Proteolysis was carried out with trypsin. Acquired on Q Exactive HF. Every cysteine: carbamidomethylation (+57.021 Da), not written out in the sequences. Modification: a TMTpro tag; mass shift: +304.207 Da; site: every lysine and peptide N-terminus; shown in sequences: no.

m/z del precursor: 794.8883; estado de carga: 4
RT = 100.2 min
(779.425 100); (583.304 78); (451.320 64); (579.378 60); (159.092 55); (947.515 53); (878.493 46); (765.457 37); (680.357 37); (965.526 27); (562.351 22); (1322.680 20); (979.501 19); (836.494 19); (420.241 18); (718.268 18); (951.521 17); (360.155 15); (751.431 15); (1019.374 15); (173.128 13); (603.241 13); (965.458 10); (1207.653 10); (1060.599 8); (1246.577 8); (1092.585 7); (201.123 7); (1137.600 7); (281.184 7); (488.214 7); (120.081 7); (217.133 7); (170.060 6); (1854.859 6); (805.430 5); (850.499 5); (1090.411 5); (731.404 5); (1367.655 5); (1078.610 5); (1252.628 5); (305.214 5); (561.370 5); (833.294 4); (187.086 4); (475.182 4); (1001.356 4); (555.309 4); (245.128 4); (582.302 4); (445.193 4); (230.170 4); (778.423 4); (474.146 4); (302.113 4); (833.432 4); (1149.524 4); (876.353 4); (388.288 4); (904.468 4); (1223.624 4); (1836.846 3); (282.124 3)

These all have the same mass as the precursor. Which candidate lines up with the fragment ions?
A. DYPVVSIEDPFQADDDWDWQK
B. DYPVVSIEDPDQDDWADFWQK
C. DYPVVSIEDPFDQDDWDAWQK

Answer: C, DYPVVSIEDPFDQDDWDAWQK. Matched fragment ions of the b and y series: 13 for A, 13 for B and 18 for C.

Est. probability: 99%
Peaks accounted for: 451.320 y1+ +K | 579.378 y2+ +Q | 765.457 y3+ +W | 836.494 y4+ +A | 951.521 y5+ +D | 1137.600 y6+ +W | 1252.628 y7+ +D | 1367.655 y8+ +D | 1854.859 y12+ | 420.241 b1+ +D | 583.304 b2+ +Y | 680.357 b3+ +P | 779.425 b4+ +V | 878.493 b5+ +V | 965.526 b6+ +S | 1078.610 b7+ +I | 1207.653 b8+ +E | 1322.680 b9+ +D | 561.370 y2-H2O+ | 562.351 y2-NH3+ | 1836.846 y12-H2O+ | 947.515 b6-H2O+ | 1060.599 b7-H2O+ | 555.309 a2+ | 751.431 a4+ | 850.499 a5+ | 173.128 internal SI-CO | 201.123 internal SI | 217.133 internal PF-CO | 245.128 internal PF | 302.113 internal DW | 360.155 internal DPF | 445.193 internal SIED | 474.146 internal DQDD | 475.182 internal DPFD | 488.214 internal PFDQ | 603.241 internal PFDQD | 718.268 internal PFDQDD | 120.081 immonium F | 159.092 immonium W | 305.214 cleaved tag